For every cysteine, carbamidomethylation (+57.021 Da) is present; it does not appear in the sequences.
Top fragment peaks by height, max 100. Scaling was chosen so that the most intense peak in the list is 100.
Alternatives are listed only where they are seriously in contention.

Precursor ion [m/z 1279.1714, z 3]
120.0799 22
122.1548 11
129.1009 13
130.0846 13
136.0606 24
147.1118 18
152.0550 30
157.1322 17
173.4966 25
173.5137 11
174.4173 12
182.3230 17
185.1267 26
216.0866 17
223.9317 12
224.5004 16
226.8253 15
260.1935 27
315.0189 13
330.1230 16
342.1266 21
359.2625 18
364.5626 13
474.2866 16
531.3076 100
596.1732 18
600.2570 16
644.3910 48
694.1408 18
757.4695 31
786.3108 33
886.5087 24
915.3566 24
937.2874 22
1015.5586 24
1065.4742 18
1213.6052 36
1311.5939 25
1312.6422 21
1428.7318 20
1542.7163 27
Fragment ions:
m/z 147.1118: y1 +K
m/z 260.1935: y2 +L
m/z 359.2625: y3 +V
m/z 474.2866: y4 +D
m/z 531.3076: y5 +G
m/z 644.3910: y6 +L
m/z 757.4695: y7 +L
m/z 886.5087: y8 +E
m/z 1015.5586: y9 +E
m/z 1311.5939: y11 +S[Phospho]E
m/z 185.1267: b2 +AL
m/z 600.2570: b6
m/z 786.3108: b8 +AD
m/z 915.3566: b9 +E
m/z 129.1009: y1-H2O
m/z 130.0846: y1-NH3
m/z 1213.6052: y11-H3PO4
m/z 1542.7163: y14-H3PO4
m/z 157.1322: a2
m/z 330.1230: internal-VDD
m/z 342.1266: internal-DEP
m/z 694.1408: internal-PS[Phospho]FS[Phospho]D
m/z 120.0799: imm. F
Possible identities:
#1 ALENGDADEPS[Phospho]FS[Phospho]DPEDFVDDVS[Phospho]EEELLGDVLK	secure
From protein: Eukaryotic translation initiation factor 3 subunit B (EIF3B, P55884)
Protein positions: 142-174
Measured neutral mass: 3834.492 Da
Order not shown by the fragments: A1-L2, E3-D6, A7-D8, P10-V22, S23-E24

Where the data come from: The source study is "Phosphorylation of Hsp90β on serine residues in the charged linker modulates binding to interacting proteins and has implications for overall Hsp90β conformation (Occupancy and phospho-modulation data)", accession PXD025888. Species sampled: Homo sapiens. MS/MS acquired on Orbitrap Fusion.